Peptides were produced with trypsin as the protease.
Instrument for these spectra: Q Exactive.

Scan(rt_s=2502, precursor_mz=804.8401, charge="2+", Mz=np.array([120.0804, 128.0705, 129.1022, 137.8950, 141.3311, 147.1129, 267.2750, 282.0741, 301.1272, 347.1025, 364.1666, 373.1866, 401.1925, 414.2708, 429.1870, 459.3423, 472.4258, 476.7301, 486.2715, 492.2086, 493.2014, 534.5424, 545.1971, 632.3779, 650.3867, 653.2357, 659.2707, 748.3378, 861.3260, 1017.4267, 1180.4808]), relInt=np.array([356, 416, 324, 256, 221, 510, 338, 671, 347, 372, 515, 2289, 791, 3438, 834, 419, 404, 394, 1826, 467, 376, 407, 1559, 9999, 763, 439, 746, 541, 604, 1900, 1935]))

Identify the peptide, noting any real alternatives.
SGFHYGVHAC[Carbamidomethyl]EGC[Carbamidomethyl]K [99%]

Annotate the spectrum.
147.1129 y1, 364.1666 y3, 493.2014 y4, 653.2357 y5, 861.3260 y7, 1017.4267 y9, 1180.4808 y10, 659.2707 y11^2, 429.1870 b4, 748.3378 b7, 129.1022 y1-H2O, 401.1925 a4, 347.1025 int C[Carbamidomethyl]EG, 120.0804 imm(F)

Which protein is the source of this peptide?
Nuclear receptor subfamily 1 group D member 1 (NR1D1, P20393), residues 140 to 153 (not unique: other genes encoding it, 3).

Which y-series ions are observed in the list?
y1, y3, y4, y5, y7, y9, y10 and y11.